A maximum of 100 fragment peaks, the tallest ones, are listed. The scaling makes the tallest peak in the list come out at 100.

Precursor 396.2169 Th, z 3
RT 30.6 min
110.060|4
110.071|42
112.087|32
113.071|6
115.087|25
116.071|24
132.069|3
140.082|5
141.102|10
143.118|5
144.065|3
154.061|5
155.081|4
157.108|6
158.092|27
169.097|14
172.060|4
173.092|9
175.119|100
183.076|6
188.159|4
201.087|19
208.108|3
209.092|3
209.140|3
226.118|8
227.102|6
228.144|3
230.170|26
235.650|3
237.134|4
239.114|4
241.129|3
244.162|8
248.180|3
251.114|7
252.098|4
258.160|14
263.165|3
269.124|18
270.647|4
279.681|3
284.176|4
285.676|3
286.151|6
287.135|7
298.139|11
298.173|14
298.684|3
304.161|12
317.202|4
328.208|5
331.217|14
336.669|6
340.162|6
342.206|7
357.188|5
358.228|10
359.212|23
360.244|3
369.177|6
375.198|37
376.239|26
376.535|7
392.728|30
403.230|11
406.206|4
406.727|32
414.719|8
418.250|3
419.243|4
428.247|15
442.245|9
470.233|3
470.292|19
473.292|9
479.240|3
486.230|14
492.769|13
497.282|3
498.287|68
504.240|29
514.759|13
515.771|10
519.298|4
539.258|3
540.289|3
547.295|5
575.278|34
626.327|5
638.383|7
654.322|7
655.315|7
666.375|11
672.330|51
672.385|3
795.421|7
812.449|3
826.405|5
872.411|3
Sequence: (tmt)-ERPAEAER, almost certain, 99%
Calculated mass: 1185.6305 Da | Error: -1.4 ppm | Share of listed intensity explained: 59% | Cleavages seen: 7 of 7 | From protein: Guanine nucleotide exchange factor VAV2 (VAV2, P52735) | Location: 699-706 | Protein's organism: Homo sapiens | Measured neutral mass: 1185.629 Da
Ion assignments:
175.12,y1
498.29,b2-NH3
672.33,y6
375.20,y3
575.28,y5
112.09,imm(R-NH3)
406.73,b5++
504.24,y4
158.09,y1-NH3
230.17,tag ion
359.21,b1
201.09,AE internal
169.10,PA internal
258.16,b2++
331.22,a1
486.23,y4-H2O
298.17,b3-NH3++
304.16,y2
298.14,PAE internal
666.38,b4-NH3
141.10,PA-CO internal
173.09,AE-CO internal
442.25,b6++
414.72,y7++
287.14,y2-NH3
795.42,b5-NH3
342.21,b4++
654.32,y6-H2O
336.67,y6++
183.08,AE-H2O internal
157.11,y1-H2O
369.18,PAEA internal
286.15,y2-H2O
357.19,y3-H2O
406.21,y7-NH3++
812.45,b5

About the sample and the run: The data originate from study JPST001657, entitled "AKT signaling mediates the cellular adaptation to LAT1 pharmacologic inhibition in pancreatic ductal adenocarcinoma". Species: Homo sapiens. Sample conditions: strain: MIA PaCa-2; material: cells. The protease here was trypsin. Data were collected on Q Exactive.